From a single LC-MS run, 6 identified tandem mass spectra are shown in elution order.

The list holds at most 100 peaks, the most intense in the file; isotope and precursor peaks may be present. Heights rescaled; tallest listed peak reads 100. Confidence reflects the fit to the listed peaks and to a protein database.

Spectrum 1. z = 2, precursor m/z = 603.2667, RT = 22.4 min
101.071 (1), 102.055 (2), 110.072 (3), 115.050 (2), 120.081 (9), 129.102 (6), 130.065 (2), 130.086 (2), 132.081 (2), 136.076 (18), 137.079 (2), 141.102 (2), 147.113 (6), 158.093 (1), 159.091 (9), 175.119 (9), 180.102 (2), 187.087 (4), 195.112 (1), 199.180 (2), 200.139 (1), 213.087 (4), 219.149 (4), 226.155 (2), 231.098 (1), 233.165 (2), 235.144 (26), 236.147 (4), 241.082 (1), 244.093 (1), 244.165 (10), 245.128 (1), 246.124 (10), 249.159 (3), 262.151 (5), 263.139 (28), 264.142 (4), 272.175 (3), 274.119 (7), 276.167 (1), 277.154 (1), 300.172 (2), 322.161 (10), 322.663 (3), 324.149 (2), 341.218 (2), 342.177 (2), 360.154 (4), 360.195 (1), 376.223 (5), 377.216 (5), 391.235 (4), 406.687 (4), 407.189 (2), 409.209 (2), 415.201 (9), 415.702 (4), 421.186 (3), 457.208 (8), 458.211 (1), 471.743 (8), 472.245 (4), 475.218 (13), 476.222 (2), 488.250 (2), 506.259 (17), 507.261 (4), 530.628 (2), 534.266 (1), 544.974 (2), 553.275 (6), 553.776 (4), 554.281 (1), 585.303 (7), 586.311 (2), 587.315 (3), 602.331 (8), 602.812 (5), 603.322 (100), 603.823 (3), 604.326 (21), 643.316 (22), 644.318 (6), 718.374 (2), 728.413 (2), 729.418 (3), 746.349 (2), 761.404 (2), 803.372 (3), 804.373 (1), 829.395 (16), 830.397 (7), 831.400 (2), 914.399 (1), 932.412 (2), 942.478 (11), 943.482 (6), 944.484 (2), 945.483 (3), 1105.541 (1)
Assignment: SWEGPDIC[Carbamidomethyl]NK
Confidence: good, 90%
Runners-up: -
What each peak is:
ion	m/z
a2	246.124
immonium W	159.091
b2	274.119
y1-H2O	129.102
y1	147.113
y7	803.372
y3	421.186
y8	932.412
y1-NH3	130.086
y6	746.349
immonium E	102.055
y4	534.266
y8-H2O	914.399
y7 isotope	804.373
Likely interfering peptide: VYLWHETTR, 2+, precursor 602.81. Ions: y1 175.119, b2 263.139, y2 276.167, b3 376.223, y3 377.216, y4 506.259, y5 643.316, y6 829.395, y7 942.478, y8 1105.541

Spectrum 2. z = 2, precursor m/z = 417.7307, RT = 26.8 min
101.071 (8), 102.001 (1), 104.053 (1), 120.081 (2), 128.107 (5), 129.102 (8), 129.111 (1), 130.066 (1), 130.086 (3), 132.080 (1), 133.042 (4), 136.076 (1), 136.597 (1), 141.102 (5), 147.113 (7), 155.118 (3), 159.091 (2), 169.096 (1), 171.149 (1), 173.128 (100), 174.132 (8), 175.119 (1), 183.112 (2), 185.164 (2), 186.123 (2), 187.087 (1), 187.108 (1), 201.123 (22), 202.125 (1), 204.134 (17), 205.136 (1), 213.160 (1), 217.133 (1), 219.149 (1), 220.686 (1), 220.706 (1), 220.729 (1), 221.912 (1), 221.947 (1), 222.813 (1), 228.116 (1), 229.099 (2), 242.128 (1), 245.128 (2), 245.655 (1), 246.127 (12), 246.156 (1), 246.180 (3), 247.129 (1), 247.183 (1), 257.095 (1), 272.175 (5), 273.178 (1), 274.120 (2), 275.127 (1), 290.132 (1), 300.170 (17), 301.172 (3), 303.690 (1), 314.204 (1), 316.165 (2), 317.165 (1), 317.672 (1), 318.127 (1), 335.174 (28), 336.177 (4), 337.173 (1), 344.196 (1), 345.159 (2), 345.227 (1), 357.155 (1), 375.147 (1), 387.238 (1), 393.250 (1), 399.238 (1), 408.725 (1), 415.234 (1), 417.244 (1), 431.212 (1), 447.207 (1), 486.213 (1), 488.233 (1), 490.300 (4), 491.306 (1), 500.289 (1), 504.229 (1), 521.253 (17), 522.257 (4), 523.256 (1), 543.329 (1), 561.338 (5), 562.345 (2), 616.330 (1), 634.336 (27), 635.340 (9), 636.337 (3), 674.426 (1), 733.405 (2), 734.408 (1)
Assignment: TVIWMGK
Confidence: firm, 99%
Runners-up: -
What each peak is:
ion	m/z
a2	173.128
y3	335.174
y5	634.336
b2	201.123
IW internal	300.170
y2	204.134
y4	521.253
y5 isotope	635.340
y1-H2O	129.102
a2 isotope	174.132
y1	147.113
IW-CO internal	272.175
y3 isotope	336.177
y4 isotope	522.257
IW internal isotope	301.172
y1-NH3	130.086
y2-H2O	186.123
VI-CO internal	185.164
immonium W	159.091
b2-H2O	183.112
y6	733.405
WMG internal	375.147
WM-CO internal	290.132
b2 isotope	202.125
WM internal	318.127
y3-H2O	317.165
y4-NH3	504.229
y2 isotope	205.136
immonium M	104.053
IWMG internal	488.233
VIW internal	399.238
IWM internal	431.212
y4 2nd isotope	523.256
y2-NH3	187.108
y5++	317.672
VI internal	213.160
IW-CO internal isotope	273.178
y6 isotope	734.408
p-H2O++	408.725
b3	314.204
b4	500.289

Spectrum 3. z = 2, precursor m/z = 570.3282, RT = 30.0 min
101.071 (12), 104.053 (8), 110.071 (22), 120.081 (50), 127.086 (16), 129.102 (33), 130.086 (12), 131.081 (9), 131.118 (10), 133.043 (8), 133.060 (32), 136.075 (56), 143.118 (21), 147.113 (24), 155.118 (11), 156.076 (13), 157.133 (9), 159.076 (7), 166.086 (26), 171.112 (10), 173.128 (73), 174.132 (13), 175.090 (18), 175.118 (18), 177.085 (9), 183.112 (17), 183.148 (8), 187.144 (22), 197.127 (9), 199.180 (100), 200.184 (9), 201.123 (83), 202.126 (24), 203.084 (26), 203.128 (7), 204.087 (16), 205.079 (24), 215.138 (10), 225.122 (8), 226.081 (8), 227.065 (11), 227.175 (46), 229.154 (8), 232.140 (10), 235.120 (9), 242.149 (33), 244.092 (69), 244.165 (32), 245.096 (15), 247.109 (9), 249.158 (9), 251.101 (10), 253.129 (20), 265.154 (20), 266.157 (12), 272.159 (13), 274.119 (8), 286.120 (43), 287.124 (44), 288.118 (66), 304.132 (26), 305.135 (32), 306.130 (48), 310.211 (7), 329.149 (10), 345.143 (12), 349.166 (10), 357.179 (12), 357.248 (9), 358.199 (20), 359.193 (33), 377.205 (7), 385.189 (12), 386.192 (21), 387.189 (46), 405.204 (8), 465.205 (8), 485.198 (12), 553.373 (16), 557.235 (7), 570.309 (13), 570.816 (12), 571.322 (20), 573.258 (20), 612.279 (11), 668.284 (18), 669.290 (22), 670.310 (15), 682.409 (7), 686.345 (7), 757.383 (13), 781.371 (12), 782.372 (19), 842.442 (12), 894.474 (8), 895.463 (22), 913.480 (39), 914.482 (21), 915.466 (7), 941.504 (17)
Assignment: LIAC[Carbamidomethyl]EPVLPK
Confidence: firm, 99%
Runners-up: -
What each peak is:
ion	m/z
a2	199.180
b2	227.175
y8	913.480
y1-H2O	129.102
y2	244.165
y1	147.113
y8-H2O	895.463
y8 isotope	914.482
y5	553.373
y1-NH3	130.086
y7	842.442
y3	357.248
a2 isotope	200.184
immonium C(cam)	133.043
y6	682.409

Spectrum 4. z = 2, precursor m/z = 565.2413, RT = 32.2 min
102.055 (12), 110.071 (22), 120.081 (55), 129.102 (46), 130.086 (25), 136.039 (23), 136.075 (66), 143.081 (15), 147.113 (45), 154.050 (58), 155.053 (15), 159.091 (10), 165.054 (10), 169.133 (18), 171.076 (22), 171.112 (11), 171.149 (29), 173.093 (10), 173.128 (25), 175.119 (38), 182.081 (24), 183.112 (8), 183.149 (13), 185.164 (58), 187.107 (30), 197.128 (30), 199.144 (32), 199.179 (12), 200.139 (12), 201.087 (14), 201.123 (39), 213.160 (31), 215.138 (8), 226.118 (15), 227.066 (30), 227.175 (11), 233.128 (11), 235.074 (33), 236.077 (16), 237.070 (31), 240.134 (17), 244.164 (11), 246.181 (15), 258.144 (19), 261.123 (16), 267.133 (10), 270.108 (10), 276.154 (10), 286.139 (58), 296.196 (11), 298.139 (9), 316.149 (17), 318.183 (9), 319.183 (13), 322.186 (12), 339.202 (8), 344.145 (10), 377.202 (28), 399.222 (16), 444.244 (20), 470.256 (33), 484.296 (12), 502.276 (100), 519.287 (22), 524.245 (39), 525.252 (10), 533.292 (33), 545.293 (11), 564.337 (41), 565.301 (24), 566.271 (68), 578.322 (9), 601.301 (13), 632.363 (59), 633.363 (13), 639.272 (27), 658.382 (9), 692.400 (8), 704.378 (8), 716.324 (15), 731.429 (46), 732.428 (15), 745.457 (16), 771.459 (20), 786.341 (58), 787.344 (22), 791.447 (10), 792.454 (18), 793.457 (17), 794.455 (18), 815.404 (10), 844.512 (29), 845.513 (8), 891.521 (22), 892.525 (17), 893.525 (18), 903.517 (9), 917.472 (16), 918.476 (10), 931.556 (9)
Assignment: [Acetyl]-SDVFDGYER
Confidence: firm, 98%
Runners-up: -
What each peak is:
ion	m/z
immonium Y	136.075
y6	786.341
immonium F	120.081
y4	524.245
y1	175.119
b2-H2O	227.066
y5	639.272
y6 isotope	787.344
a3	316.149
a1	102.055
b3	344.145
y4 isotope	525.252
Likely interfering peptide: GDILVVGVTEK, 2+, precursor 565.33. Ions: y1 147.113, y2 276.154, b3 286.139, y3 377.202, b4 399.222, y5 533.292, y6 632.363, y7 731.429, y8 844.512

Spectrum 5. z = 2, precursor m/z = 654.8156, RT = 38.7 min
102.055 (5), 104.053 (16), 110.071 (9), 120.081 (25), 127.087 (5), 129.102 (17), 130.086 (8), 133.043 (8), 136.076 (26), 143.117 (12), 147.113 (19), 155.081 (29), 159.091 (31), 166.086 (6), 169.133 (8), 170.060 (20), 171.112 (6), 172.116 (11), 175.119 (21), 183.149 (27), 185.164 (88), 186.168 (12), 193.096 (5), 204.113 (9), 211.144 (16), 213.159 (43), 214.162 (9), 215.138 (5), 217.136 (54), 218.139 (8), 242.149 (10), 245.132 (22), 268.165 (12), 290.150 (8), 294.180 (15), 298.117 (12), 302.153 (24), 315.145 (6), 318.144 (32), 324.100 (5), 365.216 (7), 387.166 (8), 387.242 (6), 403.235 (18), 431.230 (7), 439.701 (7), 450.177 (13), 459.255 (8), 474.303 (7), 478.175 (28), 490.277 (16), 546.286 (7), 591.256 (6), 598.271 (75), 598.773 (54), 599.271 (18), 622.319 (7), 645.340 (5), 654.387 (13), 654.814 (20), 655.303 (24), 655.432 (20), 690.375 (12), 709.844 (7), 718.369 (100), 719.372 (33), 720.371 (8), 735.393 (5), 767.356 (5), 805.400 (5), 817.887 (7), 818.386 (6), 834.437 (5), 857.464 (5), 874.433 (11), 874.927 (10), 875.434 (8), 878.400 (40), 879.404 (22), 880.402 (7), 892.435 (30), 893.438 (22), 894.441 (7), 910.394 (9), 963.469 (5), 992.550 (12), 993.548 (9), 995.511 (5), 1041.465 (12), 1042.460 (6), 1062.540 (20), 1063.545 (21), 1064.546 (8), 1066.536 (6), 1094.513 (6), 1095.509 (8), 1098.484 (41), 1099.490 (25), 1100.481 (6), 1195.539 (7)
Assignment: LPGYC[Carbamidomethyl]PMPAFR
Confidence: firm, 99%
Runners-up: -
What each peak is:
ion	m/z
y6	718.369
y10++	598.271
y10++ isotope	598.773
y9	1098.484
y7	878.400
y6 isotope	719.372
PGY internal	318.144
PGYC[Carbamidomethyl] internal	478.175
a2	183.149
immonium Y	136.076
y9 isotope	1099.490
immonium F	120.081
y7 isotope	879.404
y1	175.119
p++	654.814
a4	403.235
y10++ 2nd isotope	599.271
y4	490.277
immonium M	104.053
b2	211.144
b3	268.165
y8	1041.465
y6 2nd isotope	720.371
immonium C(cam)	133.043
y7 2nd isotope	880.402
y7++	439.701
y10	1195.539
b4	431.230
b5	591.256
y8 isotope	1042.460
Likely interfering peptide: MLGISDTDLVSR, 2+, precursor 653.84. Ions: b2 245.132, b3 302.153, y4 474.303, y6 690.375, y7 805.400, y8 892.435, y10 1062.540

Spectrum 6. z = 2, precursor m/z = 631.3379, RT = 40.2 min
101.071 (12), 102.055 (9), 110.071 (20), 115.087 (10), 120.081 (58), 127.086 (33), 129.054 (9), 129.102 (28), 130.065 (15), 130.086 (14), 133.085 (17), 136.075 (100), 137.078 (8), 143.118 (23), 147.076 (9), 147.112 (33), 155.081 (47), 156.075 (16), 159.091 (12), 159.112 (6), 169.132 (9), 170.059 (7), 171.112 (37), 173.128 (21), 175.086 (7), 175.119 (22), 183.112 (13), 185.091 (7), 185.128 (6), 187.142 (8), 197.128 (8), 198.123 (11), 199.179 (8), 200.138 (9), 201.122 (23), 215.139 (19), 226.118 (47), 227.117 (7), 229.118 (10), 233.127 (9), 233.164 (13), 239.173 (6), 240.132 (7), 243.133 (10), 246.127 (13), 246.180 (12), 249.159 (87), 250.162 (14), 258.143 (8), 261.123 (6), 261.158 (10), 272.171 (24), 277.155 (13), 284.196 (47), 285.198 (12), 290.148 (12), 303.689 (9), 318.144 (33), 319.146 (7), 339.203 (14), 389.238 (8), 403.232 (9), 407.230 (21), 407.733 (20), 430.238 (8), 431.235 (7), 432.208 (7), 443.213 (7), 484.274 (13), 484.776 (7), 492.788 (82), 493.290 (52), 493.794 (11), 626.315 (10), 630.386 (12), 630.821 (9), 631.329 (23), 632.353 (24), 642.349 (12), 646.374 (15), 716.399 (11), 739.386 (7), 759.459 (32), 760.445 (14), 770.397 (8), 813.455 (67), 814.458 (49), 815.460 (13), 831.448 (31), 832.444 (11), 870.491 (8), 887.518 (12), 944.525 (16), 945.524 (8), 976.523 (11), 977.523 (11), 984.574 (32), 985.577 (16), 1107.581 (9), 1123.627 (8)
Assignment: GPYLAELEIEK
Confidence: firm, 99%
Runners-up: -
What each peak is:
ion	m/z
immonium Y	136.075
b2	155.081
b3	318.144
a2	127.086
y1	147.112
y7	831.448
y1-H2O	129.102
y8	944.525
y1-NH3	130.086
a3	290.148
y7 isotope	832.444
immonium E	102.055
y9	1107.581
immonium Y isotope	137.078
y3	389.238
y2-H2O	258.143
y8 isotope	945.524
AELE internal	443.213
b3 isotope	319.146

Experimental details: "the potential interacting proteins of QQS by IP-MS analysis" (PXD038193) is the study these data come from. Organism: Arabidopsis thaliana. Sample conditions: material: anthers; time: flower stage 12-15; genotype: QQS overexpression (35S:QQS-Flag); extract: anti-FLAG immunoprecipitation. Digest: trypsin. Spectra were acquired by HCD fragmentation; the instrument was LTQ.